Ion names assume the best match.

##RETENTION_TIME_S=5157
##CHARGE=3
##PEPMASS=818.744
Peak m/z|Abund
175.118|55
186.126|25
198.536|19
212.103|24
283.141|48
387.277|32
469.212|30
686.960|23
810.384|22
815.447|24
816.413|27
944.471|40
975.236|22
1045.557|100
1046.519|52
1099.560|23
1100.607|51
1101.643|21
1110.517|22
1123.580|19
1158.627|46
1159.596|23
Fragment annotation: 175.118 is y1+, 387.277 is y3+, 815.447 is y6+, 1045.557 is y8+, 1158.627 is y9+, 1110.517 is b10+, 810.384 is b7-H2O+, 212.103 is int PN, 283.141 is int PNA
Matches:
1) NNQQETIPNAWLTEQNWLVR	0.90
PTMs: none
Chemical formula: C108H164N32O34
Theoretical neutral mass: 2453.2088 Da
Cleavages seen: 6 of 19
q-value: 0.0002
From protein: Maltodextrin phosphorylase (malP, P29849)
Location: 138-157
Taxon: Streptococcus pneumoniae
Neutral mass: 2453.210 Da
Order not shown by the fragments: N1-A10, T13-E14, Q15-W17, L18-V19

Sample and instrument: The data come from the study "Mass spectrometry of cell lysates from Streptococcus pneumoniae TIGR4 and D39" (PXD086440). Species listed for the study: Streptococcus pneumoniae TIGR4 and Streptococcus pneumoniae D39. Sample conditions: strain: TIGR4; genotype: wild type; material: cell lysate; extract: size-exclusion fractions 4-5, >10 kDa, SDS-PAGE band. The protease here was trypsin. The instrument used was Q Exactive HF.